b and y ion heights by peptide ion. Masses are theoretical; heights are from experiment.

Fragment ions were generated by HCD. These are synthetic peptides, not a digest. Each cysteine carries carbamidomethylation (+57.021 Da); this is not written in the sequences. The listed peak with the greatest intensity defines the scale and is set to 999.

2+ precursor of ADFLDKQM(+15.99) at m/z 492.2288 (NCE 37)
166.053   360 "y(1)", 187.071   360 "b(2)", 294.112   420 "y(2)", 334.140   190 "b(3)", 422.207   360 "y(3)"
537.234   999 "y(4)", 562.251   10 "b(5)", 650.318   599 "y(5)", 797.386   100 "y(6)", 818.404   10 "b(7)"
912.413   30 "y(7)"

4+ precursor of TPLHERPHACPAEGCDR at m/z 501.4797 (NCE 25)
175.119   50 "y(1)", 199.108   20 "b(2)", 225.592   20 "y(3)++", 254.103   60 "y(4)++", 290.146   50 "y(2)"
400.529   290 "b(10)+++", 402.669   80 "y(7)++", 432.880   50 "b(11)+++", 450.177   60 "y(3)", 456.559   80 "b(12)+++"
484.757   30 "b(8)++", 499.574   50 "b(13)+++", 507.198   490 "y(4)", 520.275   40 "b(9)++", 600.291   999 "b(10)++"
602.270   20 "y(15)+++", 634.621   30 "y(16)+++", 636.241   549 "y(5)", 648.817   10 "b(11)++", 684.336   320 "b(12)++"
707.278   40 "y(6)", 748.857   60 "b(13)++", 777.368   10 "b(14)++", 804.331   40 "y(7)"

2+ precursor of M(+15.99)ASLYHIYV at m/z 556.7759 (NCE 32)
118.086   250 "y(1)", 219.080   934 "b(2)", 281.150   999 "y(2)", 306.112   174 "b(3)", 360.163   977 "b(6)++"
416.705   195 "b(7)++", 498.236   206 "b(8)++", 531.293   358 "y(4)", 582.259   369 "b(5)", 694.356   185 "y(5)"
719.318   825 "b(6)", 807.440   119 "y(6)", 832.402   304 "b(7)", 894.472   456 "y(7)", 965.509   163 "y(8)"

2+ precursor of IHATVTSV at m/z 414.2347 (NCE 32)
118.086   899 "y(1)", 205.118   999 "y(2)", 251.150   929 "b(2)", 306.166   20 "y(3)", 312.179   20 "b(6)++"
322.187   559 "b(3)", 423.235   559 "b(4)", 506.282   100 "y(5)", 522.303   250 "b(5)", 623.351   80 "b(6)"
710.383   40 "b(7)"

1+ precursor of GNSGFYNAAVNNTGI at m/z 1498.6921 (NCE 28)
404.214   130 "y(4)", 463.194   145 "b(5)", 518.257   333 "y(5)", 617.325   246 "y(6)", 626.257   116 "b(6)"
688.362   333 "y(7)", 740.300   188 "b(7)", 759.400   217 "y(8)", 811.337   521 "b(8)", 873.442   246 "y(9)"
882.374   854 "b(9)", 981.442   999 "b(10)", 1095.485   217 "b(11)", 1310.576   275 "b(13)"

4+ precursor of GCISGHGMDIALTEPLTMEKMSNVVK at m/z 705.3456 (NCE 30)
147.113   140 "y(1)", 218.059   320 "b(2)", 230.150   10 "y(4)++", 246.181   110 "y(2)", 331.143   40 "b(3)"
418.175   20 "b(4)", 458.176   60 "b(9)++", 459.293   10 "y(4)", 459.581   20 "y(12)+++", 514.718   50 "b(10)++"
546.325   60 "y(5)", 550.237   70 "b(11)++", 583.799   100 "y(10)++", 612.256   40 "b(6)", 640.341   40 "y(11)++"
657.302   10 "b(13)++", 677.365   100 "y(6)", 688.867   999 "y(12)++", 753.389   130 "y(13)++", 770.350   20 "b(15)++"
800.318   20 "b(8)", 803.913   539 "y(14)++", 830.080   60 "y(23)+++", 860.455   320 "y(15)++", 867.774   80 "y(24)+++"
895.973   180 "y(16)++", 915.345   380 "b(9)", 934.503   110 "y(8)", 952.515   20 "y(17)++", 1028.429   170 "b(10)"
1065.543   110 "y(9)", 1099.466   290 "b(11)", 1166.591   110 "y(10)", 1212.550   30 "b(12)", 1279.675   20 "y(11)"
1376.728   160 "y(12)"

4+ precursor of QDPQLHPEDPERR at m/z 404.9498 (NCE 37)
166.114   110 "y(2)++", 175.119   200 "y(1)", 244.093   20 "b(2)", 279.161   999 "y(4)++", 300.151   30 "y(7)+++"
331.220   50 "y(2)", 336.675   40 "y(5)++", 341.146   20 "b(3)", 449.723   280 "y(7)++", 460.263   10 "y(3)"
518.252   50 "y(8)++", 557.315   130 "y(4)", 574.794   30 "y(9)++", 672.342   20 "y(5)", 898.438   40 "y(7)"

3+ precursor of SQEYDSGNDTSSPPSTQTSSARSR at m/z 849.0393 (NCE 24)
216.098   589 "b(2)", 332.180   30 "y(6)++", 345.140   330 "b(3)", 382.704   30 "y(7)++", 446.733   50 "y(8)++"
497.257   30 "y(9)++", 508.204   70 "b(4)", 540.773   30 "y(10)++", 589.300   120 "y(11)++", 623.231   60 "b(5)"
637.826   549 "y(12)++", 681.342   120 "y(13)++", 710.263   20 "b(6)", 724.858   150 "y(14)++", 775.382   170 "y(15)++"
832.895   110 "y(16)++", 889.917   80 "y(17)++", 918.428   300 "y(18)++", 961.944   509 "y(19)++", 996.354   20 "b(9)"
1019.457   559 "y(20)++", 1100.989   749 "y(21)++", 1165.510   999 "y(22)++", 1271.466   20 "b(12)"

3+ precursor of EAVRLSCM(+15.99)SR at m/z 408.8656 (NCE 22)
175.119   45 "y(1)", 201.087   23 "b(2)", 205.097   34 "y(3)++", 262.151   295 "y(2)", 285.112   193 "y(4)++"
328.628   125 "y(5)++", 385.170   57 "y(6)++", 409.186   568 "y(3)", 463.221   999 "y(7)++", 512.755   590 "y(8)++"
548.273   159 "y(9)++", 569.217   772 "y(4)", 656.249   318 "y(5)", 769.333   57 "y(6)"

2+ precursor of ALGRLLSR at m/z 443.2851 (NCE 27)
175.119   999 "y(1)", 185.128   659 "b(2)", 242.150   42 "b(3)", 262.151   255 "y(2)", 322.714   64 "y(5)++"
351.224   191 "y(6)++", 356.229   42 "b(7)++", 375.235   191 "y(3)", 398.251   298 "b(4)", 407.767   149 "y(7)++"
488.319   595 "y(4)", 511.335   85 "b(5)", 624.419   404 "b(6)", 701.442   191 "y(6)", 711.451   765 "b(7)"

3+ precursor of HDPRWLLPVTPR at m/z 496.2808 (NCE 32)
175.119   20 "y(1)", 253.093   340 "b(2)", 253.627   20 "b(4)++", 272.172   20 "y(2)", 285.174   80 "y(5)++"
346.667   20 "b(5)++", 373.219   40 "y(3)", 403.209   100 "b(6)++", 459.751   90 "b(7)++", 472.288   40 "y(4)"
508.277   20 "b(8)++", 569.341   310 "y(5)", 617.875   999 "y(10)++", 682.425   40 "y(6)", 795.509   10 "y(7)"
805.410   30 "b(6)", 918.494   20 "b(7)", 981.588   30 "y(8)"